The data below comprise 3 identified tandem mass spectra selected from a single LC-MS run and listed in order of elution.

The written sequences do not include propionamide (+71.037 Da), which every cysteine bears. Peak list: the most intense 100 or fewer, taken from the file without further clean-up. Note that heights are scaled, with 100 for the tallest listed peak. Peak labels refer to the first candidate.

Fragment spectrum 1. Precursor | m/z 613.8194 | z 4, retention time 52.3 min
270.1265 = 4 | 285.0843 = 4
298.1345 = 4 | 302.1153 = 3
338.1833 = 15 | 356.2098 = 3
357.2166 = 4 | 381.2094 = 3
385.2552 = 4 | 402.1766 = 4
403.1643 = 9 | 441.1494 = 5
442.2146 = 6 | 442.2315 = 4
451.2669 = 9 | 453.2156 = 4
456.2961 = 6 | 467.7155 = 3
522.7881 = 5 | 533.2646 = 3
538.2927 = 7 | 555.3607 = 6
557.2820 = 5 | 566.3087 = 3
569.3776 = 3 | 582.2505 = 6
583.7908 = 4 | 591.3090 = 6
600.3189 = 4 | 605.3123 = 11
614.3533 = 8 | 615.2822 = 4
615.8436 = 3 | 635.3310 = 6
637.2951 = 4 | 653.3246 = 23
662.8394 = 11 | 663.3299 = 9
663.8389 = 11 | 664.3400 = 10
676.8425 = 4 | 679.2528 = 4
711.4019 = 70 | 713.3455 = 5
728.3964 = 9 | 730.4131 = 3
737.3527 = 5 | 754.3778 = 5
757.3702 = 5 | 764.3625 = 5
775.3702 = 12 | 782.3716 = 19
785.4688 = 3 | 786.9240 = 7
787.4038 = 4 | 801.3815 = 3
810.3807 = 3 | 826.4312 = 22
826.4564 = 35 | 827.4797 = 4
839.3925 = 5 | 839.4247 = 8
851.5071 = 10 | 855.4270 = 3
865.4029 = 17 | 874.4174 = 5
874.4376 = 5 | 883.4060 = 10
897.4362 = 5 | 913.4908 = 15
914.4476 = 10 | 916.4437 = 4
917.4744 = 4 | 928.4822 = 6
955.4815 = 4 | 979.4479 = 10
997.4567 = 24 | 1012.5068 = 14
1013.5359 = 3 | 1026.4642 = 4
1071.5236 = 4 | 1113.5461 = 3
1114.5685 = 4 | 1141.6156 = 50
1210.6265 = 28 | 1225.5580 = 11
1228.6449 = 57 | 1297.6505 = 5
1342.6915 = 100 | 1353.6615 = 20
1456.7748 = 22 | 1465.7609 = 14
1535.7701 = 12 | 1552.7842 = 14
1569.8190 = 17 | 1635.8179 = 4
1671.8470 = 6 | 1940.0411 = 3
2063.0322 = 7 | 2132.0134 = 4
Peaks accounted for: 775.3702 is y6, 522.7881 is y8²⁺, 1141.6156 is y9, 381.2094 is y9³⁺, 1228.6449 is y10, 1342.6915 is y11, 728.3964 is y12²⁺, 1569.8190 is y13, 338.1833 is b3, 451.2669 is b4, 538.2927 is b5, 653.3246 is b6, 782.3716 is b7, 883.4060 is b8, 442.2146 is b8²⁺, 997.4567 is b9, 839.4247 is b15²⁺, 757.3702 is y6-H2O, 914.4476 is y7-NH3, 1210.6265 is y10-H2O, 662.8394 is y11-H2O²⁺, 663.3299 is y11-NH3²⁺, 1552.7842 is y13-NH3, 764.3625 is b7-H2O, 865.4029 is b8-H2O, 979.4479 is b9-H2O, 754.3778 is a7, 855.4270 is a8
Best candidate: SIHLSDETNLNSPIRPYENPR
Estimated confidence: firm, 99%
Modified residues: none

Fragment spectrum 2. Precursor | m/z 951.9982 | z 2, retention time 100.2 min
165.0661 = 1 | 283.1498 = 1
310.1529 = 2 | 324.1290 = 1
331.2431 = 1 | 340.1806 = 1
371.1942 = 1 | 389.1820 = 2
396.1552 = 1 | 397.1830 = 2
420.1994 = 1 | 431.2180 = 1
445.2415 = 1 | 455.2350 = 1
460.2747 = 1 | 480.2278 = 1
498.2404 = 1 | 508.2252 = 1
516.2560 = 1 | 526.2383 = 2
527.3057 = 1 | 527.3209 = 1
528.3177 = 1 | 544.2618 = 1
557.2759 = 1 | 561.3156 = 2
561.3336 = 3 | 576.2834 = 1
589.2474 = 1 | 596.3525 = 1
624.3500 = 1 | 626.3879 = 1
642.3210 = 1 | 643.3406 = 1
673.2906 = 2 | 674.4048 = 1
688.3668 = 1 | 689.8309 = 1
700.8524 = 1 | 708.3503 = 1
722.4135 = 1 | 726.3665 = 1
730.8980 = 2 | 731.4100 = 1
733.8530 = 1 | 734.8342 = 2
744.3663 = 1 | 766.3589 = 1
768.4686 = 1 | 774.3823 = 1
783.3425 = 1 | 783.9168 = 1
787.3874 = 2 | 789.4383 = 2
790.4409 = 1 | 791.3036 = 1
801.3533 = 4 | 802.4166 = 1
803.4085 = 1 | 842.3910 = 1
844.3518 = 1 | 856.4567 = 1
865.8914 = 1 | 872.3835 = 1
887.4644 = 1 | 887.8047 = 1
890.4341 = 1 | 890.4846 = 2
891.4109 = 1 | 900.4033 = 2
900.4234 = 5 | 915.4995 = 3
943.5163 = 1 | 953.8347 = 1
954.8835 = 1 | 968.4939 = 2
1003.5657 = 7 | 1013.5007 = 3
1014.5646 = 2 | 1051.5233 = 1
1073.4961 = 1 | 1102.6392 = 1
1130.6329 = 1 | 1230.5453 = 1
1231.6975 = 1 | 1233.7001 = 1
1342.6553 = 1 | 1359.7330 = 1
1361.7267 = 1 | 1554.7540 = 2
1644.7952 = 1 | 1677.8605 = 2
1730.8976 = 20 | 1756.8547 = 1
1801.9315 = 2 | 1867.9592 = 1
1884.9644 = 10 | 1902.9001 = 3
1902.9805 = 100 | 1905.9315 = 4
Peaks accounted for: 460.2747 is y4, 561.3156 is y5, 674.4048 is y6, 789.4383 is y7, 890.4846 is y8, 1003.5657 is y9, 1102.6392 is y10, 1359.7330 is y12, 1730.8976 is y15, 1801.9315 is y16, 310.1529 is b3, 397.1830 is b4, 673.2906 is b6, 801.3533 is b7, 900.4234 is b8, 1013.5007 is b9, 1342.6553 is b12, 1756.8547 is b16, 526.2383 is b5-H2O, 783.3425 is b7-H2O, 1554.7540 is b14-H2O, 1902.9805 is parent, 790.4409 is y7+i
Best candidate: TAHSFEQVLTDITEAIK
Estimated confidence: firm, 99%
Modified residues: none

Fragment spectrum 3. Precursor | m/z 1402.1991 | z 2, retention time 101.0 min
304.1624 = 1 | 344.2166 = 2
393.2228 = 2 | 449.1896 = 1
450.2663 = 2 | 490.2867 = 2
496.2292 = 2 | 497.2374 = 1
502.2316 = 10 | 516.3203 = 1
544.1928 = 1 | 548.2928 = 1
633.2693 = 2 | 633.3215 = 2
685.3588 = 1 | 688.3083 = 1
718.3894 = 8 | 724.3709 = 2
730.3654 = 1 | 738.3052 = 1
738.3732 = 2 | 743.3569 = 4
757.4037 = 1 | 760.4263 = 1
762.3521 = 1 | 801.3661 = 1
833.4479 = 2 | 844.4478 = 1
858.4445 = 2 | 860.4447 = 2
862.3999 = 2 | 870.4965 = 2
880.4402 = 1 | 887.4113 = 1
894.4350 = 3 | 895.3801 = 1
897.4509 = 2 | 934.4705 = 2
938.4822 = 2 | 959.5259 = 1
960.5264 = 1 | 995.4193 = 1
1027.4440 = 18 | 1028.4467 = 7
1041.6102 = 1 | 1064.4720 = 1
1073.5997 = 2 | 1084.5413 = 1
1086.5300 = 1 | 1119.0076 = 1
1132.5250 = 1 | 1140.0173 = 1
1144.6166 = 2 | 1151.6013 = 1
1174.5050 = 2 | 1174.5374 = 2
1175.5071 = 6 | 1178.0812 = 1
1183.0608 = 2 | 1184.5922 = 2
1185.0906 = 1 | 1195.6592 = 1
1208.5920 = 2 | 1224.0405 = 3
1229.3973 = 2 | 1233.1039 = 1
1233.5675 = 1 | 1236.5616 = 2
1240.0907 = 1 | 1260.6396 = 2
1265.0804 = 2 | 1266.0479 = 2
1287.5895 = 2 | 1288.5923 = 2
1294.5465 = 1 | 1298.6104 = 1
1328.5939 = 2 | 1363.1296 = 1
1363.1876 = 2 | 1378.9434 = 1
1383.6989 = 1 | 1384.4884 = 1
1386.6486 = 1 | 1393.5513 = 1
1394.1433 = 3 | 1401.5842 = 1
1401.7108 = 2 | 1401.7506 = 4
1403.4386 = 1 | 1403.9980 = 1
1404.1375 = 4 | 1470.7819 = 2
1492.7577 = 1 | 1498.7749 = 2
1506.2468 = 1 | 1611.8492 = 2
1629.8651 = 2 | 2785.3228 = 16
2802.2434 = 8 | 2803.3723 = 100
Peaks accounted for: 502.2316 is y4, 1027.4440 is y10, 1174.5050 is y11, 1287.5895 is y12, 1386.6486 is y13, 633.3215 is b6, 860.4447 is b8, 959.5259 is b9, 1629.8651 is b15, 743.3569 is b7-H2O, 1184.5922 is b11-NH3, 1498.7749 is b14-H2O, 1611.8492 is b15-H2O, 2803.3723 is parent, 960.5264 is b9+i, 1028.4467 is y10+i, 1288.5923 is y12+i
Best candidate: EVLSGFQVVLEDTVLFPEGGGQPDDR
Estimated confidence: good, 90%
Modified residues: none

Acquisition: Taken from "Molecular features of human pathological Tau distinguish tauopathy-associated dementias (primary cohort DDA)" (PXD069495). Sampled organism(s): Homo sapiens. Experimental condition: material: cerebral cortex; clinical group: chronic traumatic encephalopathy; extract: sarkosyl-insoluble fraction. Peptides were produced with trypsin as the protease. Instrument: timsTOF Pro.